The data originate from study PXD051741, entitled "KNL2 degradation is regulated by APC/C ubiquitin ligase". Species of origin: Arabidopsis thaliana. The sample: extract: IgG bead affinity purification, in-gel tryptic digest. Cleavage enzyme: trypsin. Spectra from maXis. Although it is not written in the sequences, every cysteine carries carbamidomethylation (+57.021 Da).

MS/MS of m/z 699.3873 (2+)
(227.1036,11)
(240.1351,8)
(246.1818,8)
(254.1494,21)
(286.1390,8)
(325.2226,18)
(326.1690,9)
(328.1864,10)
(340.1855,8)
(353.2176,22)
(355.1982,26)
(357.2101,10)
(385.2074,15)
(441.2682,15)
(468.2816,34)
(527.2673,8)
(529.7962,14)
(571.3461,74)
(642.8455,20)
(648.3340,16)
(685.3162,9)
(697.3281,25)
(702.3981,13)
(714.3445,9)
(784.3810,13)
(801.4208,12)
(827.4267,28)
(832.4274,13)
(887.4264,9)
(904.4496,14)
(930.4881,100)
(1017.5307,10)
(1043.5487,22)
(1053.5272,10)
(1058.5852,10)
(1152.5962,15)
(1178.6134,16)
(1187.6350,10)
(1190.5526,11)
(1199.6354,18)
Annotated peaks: {"246.1818": "y2 +VK", "571.3461": "y5 +PEV", "930.4881": "y8 +PFD", "1058.5852": "y9 +K", "529.7962": "y9++", "1187.6350": "y10 +E", "642.8455": "y11++ +P", "340.1855": "b3 +LPE", "468.2816": "b4 +K", "827.4267": "b7 +PFD", "1053.5272": "b9 +PE", "527.2673": "b9++", "1152.5962": "b10 +V", "227.1036": "internal-PE", "326.1690": "internal-PEV", "328.1864": "internal-EVV", "355.1982": "internal-PEK", "685.3162": "internal-PFDPEV", "714.3445": "internal-PEKPFD"}
Possible peptides:
1. LPEKPFDPEVVK - firm
Modifications: none; Chemical formula: C66H104N14O19; Precursor mass error: -0.1 ppm; Explained intensity: 57%; Cleavages seen: 7 of 11; Measured neutral mass: 1396.760 Da; Order not shown by the fragments: P5-D7, P8-E9, V11-K12